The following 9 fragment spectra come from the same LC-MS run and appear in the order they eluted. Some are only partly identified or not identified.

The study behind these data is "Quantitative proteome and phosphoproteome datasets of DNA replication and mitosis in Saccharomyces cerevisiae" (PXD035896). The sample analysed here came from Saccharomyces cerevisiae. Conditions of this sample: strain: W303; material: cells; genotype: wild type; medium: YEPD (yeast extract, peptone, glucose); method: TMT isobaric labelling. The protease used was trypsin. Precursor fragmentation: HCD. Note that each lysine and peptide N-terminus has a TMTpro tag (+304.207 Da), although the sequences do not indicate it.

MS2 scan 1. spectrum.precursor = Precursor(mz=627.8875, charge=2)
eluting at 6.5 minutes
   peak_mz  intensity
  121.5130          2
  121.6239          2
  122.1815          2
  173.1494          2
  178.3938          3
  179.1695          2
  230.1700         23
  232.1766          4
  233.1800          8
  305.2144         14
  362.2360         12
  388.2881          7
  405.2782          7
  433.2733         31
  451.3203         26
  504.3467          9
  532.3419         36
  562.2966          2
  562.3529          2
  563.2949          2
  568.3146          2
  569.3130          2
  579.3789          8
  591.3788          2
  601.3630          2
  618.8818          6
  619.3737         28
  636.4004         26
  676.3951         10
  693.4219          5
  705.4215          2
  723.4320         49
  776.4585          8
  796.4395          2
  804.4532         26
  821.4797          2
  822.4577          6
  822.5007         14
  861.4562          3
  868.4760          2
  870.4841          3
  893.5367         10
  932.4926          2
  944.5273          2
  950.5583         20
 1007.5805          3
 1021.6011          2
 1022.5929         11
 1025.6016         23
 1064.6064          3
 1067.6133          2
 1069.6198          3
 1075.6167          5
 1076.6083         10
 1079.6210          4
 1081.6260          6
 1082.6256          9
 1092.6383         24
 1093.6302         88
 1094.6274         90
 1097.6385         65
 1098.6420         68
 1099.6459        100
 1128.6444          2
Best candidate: GAVSGQK - strong
Peaks accounted for:
y(1)+ 451.32
y(2)+ 579.38
y(3)+ 636.40
y(4)+ 723.43
y(5)+ 822.50
y(6)+ 893.54
b(1)+ 362.24
b(2)+ 433.27
b(3)+ 532.34
b(4)+ 619.37
b(5)+ 676.40
b(6)+ 804.45
y(2)-NH3+ 562.35
y(4)-H2O+ 705.42
b(4)-H2O+ 601.36
a(2)+ 405.28
a(3)+ 504.35
a(4)+ 591.38
a(6)+ 776.46
prec-H2O++ 618.88
tag ion 305.21

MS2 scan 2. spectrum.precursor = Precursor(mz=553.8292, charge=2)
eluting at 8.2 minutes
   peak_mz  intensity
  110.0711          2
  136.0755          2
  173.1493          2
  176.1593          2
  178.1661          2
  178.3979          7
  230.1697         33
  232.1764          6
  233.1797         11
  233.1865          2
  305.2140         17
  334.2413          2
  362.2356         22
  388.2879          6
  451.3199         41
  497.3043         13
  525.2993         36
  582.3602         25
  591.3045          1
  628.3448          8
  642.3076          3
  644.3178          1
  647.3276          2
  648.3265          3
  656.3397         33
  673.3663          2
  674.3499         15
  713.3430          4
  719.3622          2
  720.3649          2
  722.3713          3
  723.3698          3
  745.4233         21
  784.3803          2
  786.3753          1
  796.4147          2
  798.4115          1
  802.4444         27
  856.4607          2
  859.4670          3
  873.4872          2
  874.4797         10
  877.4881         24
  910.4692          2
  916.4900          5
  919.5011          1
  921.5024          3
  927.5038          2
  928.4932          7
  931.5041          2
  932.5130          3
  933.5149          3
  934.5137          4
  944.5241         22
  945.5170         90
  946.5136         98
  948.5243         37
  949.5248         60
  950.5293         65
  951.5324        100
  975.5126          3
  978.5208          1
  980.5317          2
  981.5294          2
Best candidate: no peptide assigned

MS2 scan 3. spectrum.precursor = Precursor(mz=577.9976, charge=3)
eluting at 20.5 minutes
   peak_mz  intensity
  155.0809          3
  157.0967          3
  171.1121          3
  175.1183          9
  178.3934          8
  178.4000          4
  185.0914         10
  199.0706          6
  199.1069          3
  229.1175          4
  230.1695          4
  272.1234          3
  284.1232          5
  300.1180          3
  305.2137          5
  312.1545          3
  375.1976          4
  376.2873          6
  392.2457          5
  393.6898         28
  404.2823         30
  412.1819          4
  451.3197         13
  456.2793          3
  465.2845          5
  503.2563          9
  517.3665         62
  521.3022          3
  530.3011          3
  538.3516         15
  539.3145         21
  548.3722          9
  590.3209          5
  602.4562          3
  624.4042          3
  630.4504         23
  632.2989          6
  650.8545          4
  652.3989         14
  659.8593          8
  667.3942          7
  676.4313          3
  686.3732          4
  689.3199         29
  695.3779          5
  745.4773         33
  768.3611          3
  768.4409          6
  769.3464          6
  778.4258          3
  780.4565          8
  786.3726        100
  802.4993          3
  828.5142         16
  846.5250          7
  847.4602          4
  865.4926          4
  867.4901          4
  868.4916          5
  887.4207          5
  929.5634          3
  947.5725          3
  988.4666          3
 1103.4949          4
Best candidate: SFIQSPTESK - very strong
Peaks accounted for:
y(1)+ 451.32
y(2)+ 538.35
y(3)+ 667.39
y(4)+ 768.44
y(5)+ 865.49
b(1)+ 392.25
b(2)+ 539.31
b(3)+ 652.40
b(4)+ 780.46
b(5)+ 867.49
b(2)-H2O+ 521.30
a(3)+ 624.40
tag ion 305.21
b(5)+ isotope 868.49

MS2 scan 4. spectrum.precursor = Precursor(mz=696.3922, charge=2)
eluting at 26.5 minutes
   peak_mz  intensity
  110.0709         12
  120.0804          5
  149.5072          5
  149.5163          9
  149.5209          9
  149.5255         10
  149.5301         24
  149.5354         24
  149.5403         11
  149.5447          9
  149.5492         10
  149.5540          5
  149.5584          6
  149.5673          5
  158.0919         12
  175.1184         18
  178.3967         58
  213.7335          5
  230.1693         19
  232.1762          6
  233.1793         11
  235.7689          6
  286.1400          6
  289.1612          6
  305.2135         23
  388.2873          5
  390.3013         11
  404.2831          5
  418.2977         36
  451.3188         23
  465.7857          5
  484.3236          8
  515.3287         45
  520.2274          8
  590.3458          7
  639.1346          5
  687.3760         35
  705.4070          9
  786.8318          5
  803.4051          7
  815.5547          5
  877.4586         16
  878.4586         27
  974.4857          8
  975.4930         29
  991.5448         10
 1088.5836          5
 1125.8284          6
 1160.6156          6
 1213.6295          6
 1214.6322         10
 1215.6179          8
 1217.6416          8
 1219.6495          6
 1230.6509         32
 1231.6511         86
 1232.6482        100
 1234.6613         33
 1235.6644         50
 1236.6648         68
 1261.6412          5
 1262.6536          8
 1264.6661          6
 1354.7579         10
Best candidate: ITADGDLLGGR - weak
Peaks accounted for:
y(1)+ 175.12
y(3)+ 289.16
y(5)+ 515.33
y(7)+ 687.38
y(10)+ 974.49
b(1)+ 418.30
b(4)+ 705.41
b(6)+ 877.46
y(1)-NH3+ 158.09
a(1)+ 390.30
tag ion 305.21

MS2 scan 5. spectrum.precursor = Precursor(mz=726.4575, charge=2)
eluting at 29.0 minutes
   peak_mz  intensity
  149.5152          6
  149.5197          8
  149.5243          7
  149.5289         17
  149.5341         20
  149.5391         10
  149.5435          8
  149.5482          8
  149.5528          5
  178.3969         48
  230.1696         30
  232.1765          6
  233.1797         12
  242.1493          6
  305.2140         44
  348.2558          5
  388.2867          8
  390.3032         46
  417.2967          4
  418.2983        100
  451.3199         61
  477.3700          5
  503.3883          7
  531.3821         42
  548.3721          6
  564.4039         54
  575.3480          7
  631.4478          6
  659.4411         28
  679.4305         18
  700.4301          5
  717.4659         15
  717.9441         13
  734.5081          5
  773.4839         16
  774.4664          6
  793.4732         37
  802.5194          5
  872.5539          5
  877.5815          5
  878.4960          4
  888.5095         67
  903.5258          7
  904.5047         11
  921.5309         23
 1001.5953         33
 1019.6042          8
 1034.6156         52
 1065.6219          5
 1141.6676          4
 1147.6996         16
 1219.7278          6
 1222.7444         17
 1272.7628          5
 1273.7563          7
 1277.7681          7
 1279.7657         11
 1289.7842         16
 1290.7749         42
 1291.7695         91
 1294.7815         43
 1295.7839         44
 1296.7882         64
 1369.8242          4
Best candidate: ILQNDLK - weak; or ILQNDIK - weak
I/L variants: identical fragment masses.
Peaks accounted for under the best match:
y(1)+ 451.32
y(2)+ 564.40
y(3)+ 679.43
y(4)+ 793.47
y(5)+ 921.53
y(6)+ 1034.62
b(1)+ 418.30
b(2)+ 531.38
b(3)+ 659.44
b(4)+ 773.48
b(5)+ 888.51
b(6)+ 1001.60
y(5)-H2O+ 903.53
y(5)-NH3+ 904.50
a(1)+ 390.30
a(2)+ 503.39
a(3)+ 631.45
prec-NH3++ 717.94
internal-LQ 242.15
tag ion 305.21

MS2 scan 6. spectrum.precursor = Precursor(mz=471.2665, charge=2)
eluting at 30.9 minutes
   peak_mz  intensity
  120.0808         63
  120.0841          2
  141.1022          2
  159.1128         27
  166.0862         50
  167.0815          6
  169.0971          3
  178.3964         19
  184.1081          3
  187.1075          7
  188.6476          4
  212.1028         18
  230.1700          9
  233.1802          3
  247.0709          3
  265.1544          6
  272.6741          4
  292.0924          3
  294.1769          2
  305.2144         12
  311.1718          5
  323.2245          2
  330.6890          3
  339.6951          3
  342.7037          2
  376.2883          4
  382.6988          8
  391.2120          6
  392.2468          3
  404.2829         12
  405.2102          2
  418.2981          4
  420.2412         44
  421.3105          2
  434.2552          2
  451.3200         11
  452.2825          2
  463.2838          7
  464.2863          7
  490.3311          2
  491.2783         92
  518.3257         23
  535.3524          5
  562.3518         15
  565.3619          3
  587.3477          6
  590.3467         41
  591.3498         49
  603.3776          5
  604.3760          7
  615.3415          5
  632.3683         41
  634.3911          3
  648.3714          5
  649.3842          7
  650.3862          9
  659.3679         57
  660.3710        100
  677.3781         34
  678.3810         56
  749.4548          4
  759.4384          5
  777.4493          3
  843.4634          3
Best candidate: not identified

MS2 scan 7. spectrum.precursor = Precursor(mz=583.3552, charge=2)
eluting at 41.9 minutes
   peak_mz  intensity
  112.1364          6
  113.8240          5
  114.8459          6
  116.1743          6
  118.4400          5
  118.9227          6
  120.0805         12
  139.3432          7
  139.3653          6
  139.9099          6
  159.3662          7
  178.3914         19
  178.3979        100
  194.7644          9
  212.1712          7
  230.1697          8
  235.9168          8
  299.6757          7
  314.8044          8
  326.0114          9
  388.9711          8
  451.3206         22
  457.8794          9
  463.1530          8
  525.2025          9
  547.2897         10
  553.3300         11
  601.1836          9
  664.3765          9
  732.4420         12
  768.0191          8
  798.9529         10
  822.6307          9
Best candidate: none found

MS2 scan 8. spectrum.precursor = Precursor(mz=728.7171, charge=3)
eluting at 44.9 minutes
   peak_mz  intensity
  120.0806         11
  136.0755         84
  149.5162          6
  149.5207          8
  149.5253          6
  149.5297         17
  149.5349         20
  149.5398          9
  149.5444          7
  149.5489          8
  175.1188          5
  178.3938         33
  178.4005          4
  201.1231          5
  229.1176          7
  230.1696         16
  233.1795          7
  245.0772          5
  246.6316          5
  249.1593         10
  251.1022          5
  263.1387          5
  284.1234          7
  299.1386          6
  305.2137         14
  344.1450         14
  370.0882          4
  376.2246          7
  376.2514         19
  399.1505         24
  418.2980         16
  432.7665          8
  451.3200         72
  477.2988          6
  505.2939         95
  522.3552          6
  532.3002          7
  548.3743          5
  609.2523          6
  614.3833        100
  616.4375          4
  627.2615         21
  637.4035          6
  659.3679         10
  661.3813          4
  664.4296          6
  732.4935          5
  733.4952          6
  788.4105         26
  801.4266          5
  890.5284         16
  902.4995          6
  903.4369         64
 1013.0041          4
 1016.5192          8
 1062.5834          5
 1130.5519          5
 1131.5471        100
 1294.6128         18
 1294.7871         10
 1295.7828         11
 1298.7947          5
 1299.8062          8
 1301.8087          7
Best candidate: AEPGEDLDYYIYK - very strong
Peaks accounted for:
y(1)+ 451.32
y(2)+ 614.38
y(4)+ 890.53
b(1)+ 376.25
b(2)+ 505.29
b(4)+ 659.37
b(5)+ 788.41
b(6)+ 903.44
b(7)+ 1016.52
b(8)+ 1131.55
b(9)+ 1294.61
a(2)+ 477.30
internal-DL-CO 201.12
internal-DL 229.12
internal-ED 245.08
internal-EPG 284.12
internal-DLD 344.15
internal-PGED 399.15
internal-PGEDLD 627.26
imm. Y 136.08
tag ion 305.21

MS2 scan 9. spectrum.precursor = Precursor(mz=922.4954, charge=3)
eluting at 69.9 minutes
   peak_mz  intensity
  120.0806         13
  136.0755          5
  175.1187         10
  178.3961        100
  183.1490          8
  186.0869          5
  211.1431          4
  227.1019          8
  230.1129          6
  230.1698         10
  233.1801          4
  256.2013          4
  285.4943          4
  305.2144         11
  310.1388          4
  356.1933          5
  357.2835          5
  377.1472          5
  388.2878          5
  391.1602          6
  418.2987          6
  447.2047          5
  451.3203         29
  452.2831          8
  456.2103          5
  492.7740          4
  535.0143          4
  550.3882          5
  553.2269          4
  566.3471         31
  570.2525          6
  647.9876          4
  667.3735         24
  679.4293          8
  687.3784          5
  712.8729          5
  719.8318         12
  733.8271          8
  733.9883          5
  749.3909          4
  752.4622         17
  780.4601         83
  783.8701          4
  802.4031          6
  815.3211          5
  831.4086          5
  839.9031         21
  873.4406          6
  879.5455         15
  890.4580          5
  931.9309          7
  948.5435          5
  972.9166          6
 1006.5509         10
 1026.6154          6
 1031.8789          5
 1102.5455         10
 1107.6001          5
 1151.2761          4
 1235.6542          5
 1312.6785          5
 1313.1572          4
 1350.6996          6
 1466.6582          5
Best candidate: FTNIPETQNFDQFVTIDK - very strong
Peaks accounted for:
y(1)+ 451.32
y(2)+ 566.35
y(3)+ 679.43
y(5)+ 879.55
y(6)+ 1026.62
b(1)+ 452.28
b(3)+ 667.37
b(4)+ 780.46
b(6)+ 1006.55
b(7)+ 1107.60
b(8)+ 1235.65
a(4)+ 752.46
internal-NFD 377.15
internal-FDQ 391.16
internal-PETQ 456.21
internal-PETQN 570.25
imm. F 120.08
tag ion 305.21